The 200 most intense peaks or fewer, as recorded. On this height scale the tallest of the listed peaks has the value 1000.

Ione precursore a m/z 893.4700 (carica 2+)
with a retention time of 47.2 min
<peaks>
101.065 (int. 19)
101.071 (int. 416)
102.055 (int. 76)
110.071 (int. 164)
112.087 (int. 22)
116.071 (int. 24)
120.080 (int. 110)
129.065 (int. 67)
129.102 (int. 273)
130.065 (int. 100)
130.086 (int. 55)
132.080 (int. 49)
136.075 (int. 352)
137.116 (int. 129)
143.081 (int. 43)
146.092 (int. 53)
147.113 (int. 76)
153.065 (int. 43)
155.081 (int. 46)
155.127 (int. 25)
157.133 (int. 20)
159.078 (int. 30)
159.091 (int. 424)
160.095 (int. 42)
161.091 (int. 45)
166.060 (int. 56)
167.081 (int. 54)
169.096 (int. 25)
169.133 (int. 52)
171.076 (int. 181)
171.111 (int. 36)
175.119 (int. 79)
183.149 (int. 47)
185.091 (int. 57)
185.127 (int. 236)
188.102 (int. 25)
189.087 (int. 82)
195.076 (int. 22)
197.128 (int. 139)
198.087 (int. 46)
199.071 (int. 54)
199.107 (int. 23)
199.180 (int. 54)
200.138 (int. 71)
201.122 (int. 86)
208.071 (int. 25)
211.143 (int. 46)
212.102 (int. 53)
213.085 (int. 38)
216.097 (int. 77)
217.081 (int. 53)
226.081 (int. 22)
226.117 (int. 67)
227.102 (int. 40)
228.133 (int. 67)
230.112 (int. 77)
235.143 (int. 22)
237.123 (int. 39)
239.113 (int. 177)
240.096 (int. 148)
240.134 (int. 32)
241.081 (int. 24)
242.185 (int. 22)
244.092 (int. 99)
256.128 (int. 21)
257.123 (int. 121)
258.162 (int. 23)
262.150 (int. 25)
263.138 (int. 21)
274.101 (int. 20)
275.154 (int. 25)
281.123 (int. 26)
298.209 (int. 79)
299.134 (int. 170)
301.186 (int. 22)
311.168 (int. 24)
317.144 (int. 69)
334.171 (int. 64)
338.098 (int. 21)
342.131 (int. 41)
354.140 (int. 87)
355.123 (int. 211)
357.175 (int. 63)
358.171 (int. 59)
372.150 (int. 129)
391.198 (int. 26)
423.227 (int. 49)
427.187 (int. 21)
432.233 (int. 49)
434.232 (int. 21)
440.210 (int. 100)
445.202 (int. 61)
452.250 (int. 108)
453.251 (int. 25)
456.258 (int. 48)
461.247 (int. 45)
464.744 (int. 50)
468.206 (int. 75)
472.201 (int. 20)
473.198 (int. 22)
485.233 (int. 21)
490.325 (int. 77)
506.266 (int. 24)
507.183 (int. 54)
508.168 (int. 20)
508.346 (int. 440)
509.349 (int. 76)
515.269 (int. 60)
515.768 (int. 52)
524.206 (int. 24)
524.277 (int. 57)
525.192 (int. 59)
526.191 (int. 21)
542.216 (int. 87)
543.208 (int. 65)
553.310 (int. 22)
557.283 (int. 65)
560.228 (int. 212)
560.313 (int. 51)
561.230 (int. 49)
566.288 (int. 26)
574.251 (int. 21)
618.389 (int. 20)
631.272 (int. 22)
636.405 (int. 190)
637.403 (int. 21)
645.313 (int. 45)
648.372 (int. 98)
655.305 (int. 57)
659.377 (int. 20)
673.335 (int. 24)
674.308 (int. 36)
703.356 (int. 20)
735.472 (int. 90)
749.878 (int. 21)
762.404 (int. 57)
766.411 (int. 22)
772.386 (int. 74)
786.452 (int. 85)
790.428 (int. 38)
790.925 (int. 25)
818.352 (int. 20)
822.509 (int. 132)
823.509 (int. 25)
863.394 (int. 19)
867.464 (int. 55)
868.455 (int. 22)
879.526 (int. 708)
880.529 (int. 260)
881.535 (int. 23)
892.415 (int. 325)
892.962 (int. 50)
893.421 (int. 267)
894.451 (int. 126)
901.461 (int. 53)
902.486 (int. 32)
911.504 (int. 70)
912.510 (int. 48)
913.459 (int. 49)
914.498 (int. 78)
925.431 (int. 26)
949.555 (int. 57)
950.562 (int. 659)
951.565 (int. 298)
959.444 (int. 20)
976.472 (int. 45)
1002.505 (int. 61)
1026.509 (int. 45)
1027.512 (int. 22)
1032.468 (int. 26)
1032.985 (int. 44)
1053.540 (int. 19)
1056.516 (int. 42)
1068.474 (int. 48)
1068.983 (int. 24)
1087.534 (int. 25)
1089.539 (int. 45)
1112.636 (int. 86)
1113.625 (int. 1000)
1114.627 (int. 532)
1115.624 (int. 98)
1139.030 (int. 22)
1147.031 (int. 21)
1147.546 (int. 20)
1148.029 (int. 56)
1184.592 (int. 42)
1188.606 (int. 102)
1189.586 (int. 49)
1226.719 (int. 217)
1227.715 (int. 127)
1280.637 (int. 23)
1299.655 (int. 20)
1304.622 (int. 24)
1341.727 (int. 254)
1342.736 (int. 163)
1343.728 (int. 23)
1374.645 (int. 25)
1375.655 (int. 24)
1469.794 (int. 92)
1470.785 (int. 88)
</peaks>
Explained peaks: y1 at 185.127, y2 at 298.209, y4 at 508.346, y5 at 636.405, y6 at 735.472, y7 at 822.509, y8 at 879.526, y9 at 950.562, y10 at 1113.625, y11 at 1226.719, y12 at 1341.727, y13 at 1469.794, b2 at 189.087, b3 at 317.144, b4 at 445.202, b5 at 560.228, y14-H2O(2+) at 790.428, b2-H2O at 171.076, b3-H2O at 299.134, b5-H2O at 542.216, b5-NH3 at 543.208, b6-H2O at 655.305, a2 at 161.091, int. AG at 129.065, int. PI-CO at 183.149, int. AGS-H2O at 198.087, int. VQ-CO at 200.138, int. PI at 211.143, int. TQ-H2O at 212.102, int. AGS at 216.097, int. QP at 226.117, int. VQ at 228.133, int. TQ at 230.112, int. QD at 244.092, int. QQ at 257.123, int. QDI at 357.175, int. TQQ at 358.171, int. QQD at 372.150, int. TQQD at 473.198, int. QQDI at 485.233, immonium Q at 101.071, immonium Y at 136.075, y4 13C at 509.349, b5 13C at 561.230, y5 13C at 637.403, y14-H2O(2+) 13C at 790.925, y7 13C at 823.509, y8 13C at 880.529, y8 13C2 at 881.535, y9 13C at 951.565, y10 13C at 1114.627, y10 13C2 at 1115.624, y11 13C at 1227.715, y12 13C at 1342.736, y12 13C2 at 1343.728, y13 13C at 1470.785
Putative peptide: STQQDIYAGSVQPILR(+10.01)
Confidence: confident
Not ruled out: n/a
Modified residues: a heavy SILAC label on R16 | Formula: C71[13C]6H126N18[15N]4O26 | Calculated monoisotopic mass: 1784.9296 Da | Share of listed intensity explained: 53% | Bonds covered: 13 of 15 | Species: Homo sapiens | Precursor neutral mass: 1784.925 Da

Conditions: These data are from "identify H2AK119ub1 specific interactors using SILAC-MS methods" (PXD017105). Sample: Homo sapiens. Protease for the digest: trypsin. Instrument = Q Exactive; fragmentation = HCD.